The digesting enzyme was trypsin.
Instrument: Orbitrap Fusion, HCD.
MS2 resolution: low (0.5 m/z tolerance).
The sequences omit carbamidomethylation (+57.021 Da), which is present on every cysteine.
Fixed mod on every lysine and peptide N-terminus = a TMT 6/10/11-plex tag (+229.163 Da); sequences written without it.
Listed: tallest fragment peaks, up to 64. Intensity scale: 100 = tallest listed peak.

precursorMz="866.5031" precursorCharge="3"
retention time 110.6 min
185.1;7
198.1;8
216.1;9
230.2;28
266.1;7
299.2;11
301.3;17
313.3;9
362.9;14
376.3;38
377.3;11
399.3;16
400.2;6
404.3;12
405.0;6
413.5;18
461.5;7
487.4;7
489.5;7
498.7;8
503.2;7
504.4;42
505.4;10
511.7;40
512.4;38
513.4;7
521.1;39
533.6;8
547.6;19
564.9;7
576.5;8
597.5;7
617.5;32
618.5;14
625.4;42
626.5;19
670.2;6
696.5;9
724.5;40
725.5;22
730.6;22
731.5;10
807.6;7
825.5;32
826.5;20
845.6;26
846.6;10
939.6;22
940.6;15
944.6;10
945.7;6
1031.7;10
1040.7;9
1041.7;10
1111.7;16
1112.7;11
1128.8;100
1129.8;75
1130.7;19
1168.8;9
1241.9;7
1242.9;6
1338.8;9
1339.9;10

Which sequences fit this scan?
{"APLNVTNTAGTSLPSVDLLQK": "almost certain, 99%"}

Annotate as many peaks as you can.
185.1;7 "unassigned"
198.1;8 "unassigned"
216.1;9 "unassigned"
230.2;28 "unassigned"
266.1;7 "unassigned"
299.2;11 "unassigned"
301.3;17 "b1"
313.3;9 "b4^2"
362.9;14 "b5^2"
376.3;38 "y1"
377.3;11 "y1 isotope"
399.3;16 "unassigned"
400.2;6 "unassigned"
404.3;12 "unassigned"
405.0;6 "unassigned"
413.5;18 "b6^2"
461.5;7 "unassigned"
487.4;7 "y2-NH3"
489.5;7 "unassigned"
498.7;8 "unassigned"
503.2;7 "unassigned"
504.4;42 "y2"
505.4;10 "y2 isotope"
511.7;40 "unassigned"
512.4;38 "unassigned"
513.4;7 "unassigned"
521.1;39 "b8^2"
533.6;8 "unassigned"
547.6;19 "unassigned"
564.9;7 "y8^2"
576.5;8 "unassigned"
597.5;7 "a4"
617.5;32 "y3"
618.5;14 "y3 isotope"
625.4;42 "b4"
626.5;19 "b4 isotope"
670.2;6 "unassigned"
696.5;9 "unassigned"
724.5;40 "b5"
725.5;22 "b5 isotope"
730.6;22 "y4"
731.5;10 "y4 isotope"
807.6;7 "b6-H2O"
825.5;32 "b6"
826.5;20 "b6 isotope"
845.6;26 "y5"
846.6;10 "y5 isotope"
939.6;22 "b7"
940.6;15 "b7 isotope"
944.6;10 "y6"
945.7;6 "y6 isotope"
1031.7;10 "y7"
1040.7;9 "b8"
1041.7;10 "unassigned"
1111.7;16 "unassigned"
1112.7;11 "unassigned"
1128.8;100 "y8"
1129.8;75 "y8 isotope"
1130.7;19 "unassigned"
1168.8;9 "b10"
1241.9;7 "y9"
1242.9;6 "y9 isotope"
1338.8;9 "b12-H2O"
1339.9;10 "unassigned"

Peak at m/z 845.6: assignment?
m/z 845.6 is assigned as y5, that is, the last 5 residues (DLLQK), charge 1+.

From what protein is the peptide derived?
mRNA-decapping enzyme 1A (DCP1A, Q9NPI6), residues 377 to 397.